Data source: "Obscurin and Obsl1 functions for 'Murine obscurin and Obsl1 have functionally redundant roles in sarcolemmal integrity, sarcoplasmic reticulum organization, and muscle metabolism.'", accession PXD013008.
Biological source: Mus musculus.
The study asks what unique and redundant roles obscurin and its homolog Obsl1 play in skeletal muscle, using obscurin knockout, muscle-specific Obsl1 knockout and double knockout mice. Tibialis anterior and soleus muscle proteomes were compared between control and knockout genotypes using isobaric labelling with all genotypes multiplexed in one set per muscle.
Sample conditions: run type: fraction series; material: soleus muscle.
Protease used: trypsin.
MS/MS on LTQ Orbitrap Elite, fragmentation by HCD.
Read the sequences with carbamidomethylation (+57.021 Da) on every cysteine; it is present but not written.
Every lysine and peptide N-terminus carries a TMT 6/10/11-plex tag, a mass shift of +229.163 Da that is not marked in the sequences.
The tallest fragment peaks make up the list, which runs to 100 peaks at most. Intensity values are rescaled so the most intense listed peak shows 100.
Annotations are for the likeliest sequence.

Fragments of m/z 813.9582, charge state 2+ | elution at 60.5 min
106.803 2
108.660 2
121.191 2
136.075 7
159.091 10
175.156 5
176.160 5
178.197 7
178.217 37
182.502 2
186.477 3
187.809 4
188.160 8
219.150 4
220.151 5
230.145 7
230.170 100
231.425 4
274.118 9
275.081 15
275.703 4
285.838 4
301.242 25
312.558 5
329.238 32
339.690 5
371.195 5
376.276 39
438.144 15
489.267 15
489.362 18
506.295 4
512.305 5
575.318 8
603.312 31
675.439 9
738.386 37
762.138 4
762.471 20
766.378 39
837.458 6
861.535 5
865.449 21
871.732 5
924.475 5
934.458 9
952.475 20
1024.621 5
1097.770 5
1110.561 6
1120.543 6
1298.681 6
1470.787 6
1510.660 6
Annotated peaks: 230.170 -> cleaved tag; 376.276 -> y1; 766.378 -> b4; 738.386 -> a4; 329.238 -> b1; 603.312 -> b3; 301.242 -> a1; 865.449 -> b5; 762.471 -> y4; 952.475 -> b6; 489.362 -> y2; 275.081 -> CN internal; 489.267 -> b2; 438.144 -> CNY internal; 159.091 -> imm. W; 675.439 -> y3; 274.118 -> SW internal; 934.458 -> b6-H2O; 575.318 -> a3; 136.075 -> imm. Y; 1120.543 -> b7-H2O; 1298.681 -> y8; 924.475 -> a6; 861.535 -> y5; 1024.621 -> y6
Ranking:
  VCNYVSWIK - confident, 99%
PTMs: only the fixed ones; Elemental formula: C70[13C]8H121N15[15N]2O18S; Bond coverage: 8 of 8; Residues whose order the peaks leave open: none